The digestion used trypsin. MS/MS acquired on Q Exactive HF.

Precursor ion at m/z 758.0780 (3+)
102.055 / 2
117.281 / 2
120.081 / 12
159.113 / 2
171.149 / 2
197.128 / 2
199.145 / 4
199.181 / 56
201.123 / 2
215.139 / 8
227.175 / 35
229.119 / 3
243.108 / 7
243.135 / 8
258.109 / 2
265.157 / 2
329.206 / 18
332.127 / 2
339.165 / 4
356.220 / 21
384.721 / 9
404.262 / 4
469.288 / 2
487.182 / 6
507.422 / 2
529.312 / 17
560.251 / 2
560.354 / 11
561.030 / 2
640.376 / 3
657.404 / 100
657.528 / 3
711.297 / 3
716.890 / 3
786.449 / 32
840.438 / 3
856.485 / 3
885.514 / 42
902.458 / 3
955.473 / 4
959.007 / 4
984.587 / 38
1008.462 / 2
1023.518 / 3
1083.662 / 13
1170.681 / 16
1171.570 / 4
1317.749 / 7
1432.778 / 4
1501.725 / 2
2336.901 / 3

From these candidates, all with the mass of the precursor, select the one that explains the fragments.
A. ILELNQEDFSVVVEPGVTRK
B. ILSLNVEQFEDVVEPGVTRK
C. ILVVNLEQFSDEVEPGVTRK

Final answer: A, ILELNQEDFSVVVEPGVTRK. Number of matched b and y ions: 19 for A, 9 for B and 8 for C.

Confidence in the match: 99%
Peak assignments: 657.404 = y6, 199.181 = a2, 885.514 = y8, 984.587 = y9, 227.175 = b2, 786.449 = y7, 356.220 = b3, 329.206 = y6²⁺, 1170.681 = y11, 1083.662 = y10, 120.081 = F immonium, 560.354 = y5, 384.721 = y7-H2O²⁺, 215.139 = internal-LE-CO, 243.135 = internal-LE, 243.108 = internal-NQ, 1317.749 = y12, 487.182 = internal-NQED, 1432.778 = y13, 404.262 = y3, 955.473 = b8, 959.007 = y17²⁺, 199.145 = internal-VV, 1171.570 = b10-H2O, 716.890 = y13²⁺, 840.438 = b7, 902.458 = y16²⁺, 229.119 = internal-VE, 640.376 = y6-NH3, 1023.518 = y18²⁺, 201.123 = internal-VT, 171.149 = internal-VV-CO, 258.109 = internal-QE, 102.055 = E immonium